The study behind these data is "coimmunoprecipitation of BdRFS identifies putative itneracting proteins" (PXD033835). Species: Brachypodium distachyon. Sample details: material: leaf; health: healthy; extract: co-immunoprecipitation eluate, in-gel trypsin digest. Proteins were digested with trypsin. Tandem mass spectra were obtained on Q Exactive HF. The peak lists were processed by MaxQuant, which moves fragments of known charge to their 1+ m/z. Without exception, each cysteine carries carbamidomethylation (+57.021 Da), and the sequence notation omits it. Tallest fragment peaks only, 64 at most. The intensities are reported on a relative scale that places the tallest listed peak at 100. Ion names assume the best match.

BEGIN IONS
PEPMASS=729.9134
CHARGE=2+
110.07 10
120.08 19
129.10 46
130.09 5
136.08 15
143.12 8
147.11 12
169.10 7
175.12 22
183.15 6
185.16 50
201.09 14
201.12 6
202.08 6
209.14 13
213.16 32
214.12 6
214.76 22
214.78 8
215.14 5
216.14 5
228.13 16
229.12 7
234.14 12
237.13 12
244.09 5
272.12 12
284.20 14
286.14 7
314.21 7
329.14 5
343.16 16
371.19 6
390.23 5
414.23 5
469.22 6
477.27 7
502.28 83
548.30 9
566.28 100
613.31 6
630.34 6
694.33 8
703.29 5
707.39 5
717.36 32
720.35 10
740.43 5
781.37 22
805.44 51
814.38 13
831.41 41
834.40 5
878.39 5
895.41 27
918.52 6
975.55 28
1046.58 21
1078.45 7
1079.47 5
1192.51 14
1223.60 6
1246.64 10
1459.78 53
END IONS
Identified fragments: 147.11: y1, 234.14: y2, 390.23: y4, 477.27: y5, 548.30: y6, 805.44: y9, 918.52: y10, 975.55: y11, 1046.58: y12, 213.16: b2, 284.20: b3, 129.10: y1-H2O, 130.09: y1-NH3, 216.14: y2-H2O, 630.34: y7-NH3, 185.16: a2, 228.13: int(GIG), 272.12: int(AEA), 329.14: int(AEAG), 371.19: int(VAEA)
Candidate: LVAEAGIGTVASGVSK [almost certain, 99%]
Mods: none
Error: +2.3 ppm
Intensity explained: 33%
Taxon: Brachypodium distachyon
Observed mass: 1457.812 Da